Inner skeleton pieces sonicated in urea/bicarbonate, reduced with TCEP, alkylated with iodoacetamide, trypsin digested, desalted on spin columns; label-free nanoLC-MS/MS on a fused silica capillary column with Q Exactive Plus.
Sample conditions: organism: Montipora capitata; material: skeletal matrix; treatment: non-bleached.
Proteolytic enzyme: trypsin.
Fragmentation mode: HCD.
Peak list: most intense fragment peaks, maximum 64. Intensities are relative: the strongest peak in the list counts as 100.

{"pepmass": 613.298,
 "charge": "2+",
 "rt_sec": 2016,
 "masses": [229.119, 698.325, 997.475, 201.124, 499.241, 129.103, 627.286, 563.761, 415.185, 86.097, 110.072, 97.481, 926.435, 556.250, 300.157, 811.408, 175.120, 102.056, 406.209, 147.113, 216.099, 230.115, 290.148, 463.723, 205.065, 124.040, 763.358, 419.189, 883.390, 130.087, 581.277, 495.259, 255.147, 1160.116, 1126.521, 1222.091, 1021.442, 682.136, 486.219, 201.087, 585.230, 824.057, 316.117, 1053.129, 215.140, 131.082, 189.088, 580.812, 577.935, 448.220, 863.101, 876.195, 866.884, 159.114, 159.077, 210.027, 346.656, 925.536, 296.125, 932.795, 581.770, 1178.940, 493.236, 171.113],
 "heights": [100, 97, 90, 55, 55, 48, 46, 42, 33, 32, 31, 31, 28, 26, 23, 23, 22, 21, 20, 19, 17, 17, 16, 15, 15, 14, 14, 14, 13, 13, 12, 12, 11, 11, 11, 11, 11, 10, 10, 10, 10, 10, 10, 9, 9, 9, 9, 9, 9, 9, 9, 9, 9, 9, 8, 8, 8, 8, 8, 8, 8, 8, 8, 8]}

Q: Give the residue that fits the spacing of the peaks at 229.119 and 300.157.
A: Gap 71.038: alanine (A), residue mass 71.037.

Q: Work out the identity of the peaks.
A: 175.120 -> y1 +R; 290.148 -> y2 +D; 419.189 -> y3 +E; 556.250 -> y4 +H; 627.286 -> y5 +A; 698.325 -> y6 +A; 811.408 -> y7 +I; 406.209 -> y7^2+; 926.435 -> y8 +D; 463.723 -> y8^2+; 997.475 -> y9 +A; 499.241 -> y9^2+; 1126.521 -> y10 +E; 563.761 -> y10^2+; 229.119 -> b2 +VE; 300.157 -> b3 +A; 415.185 -> b4 +D; 201.124 -> a2; 201.087 -> int. EA; 316.117 -> int. EAD; 86.097 -> L/I immonium; 102.056 -> E immonium; 110.072 -> H immonium

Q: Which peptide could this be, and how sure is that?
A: VEADIAAHEDR, 99%

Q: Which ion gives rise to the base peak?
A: m/z 229.119 is identified as b2, representing the first 2 residues (VE), charge 1+.

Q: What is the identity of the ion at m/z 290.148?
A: m/z 290.148: y2, the last 2 residues (DR), charge 1+.

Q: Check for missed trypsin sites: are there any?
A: No missed cleavages.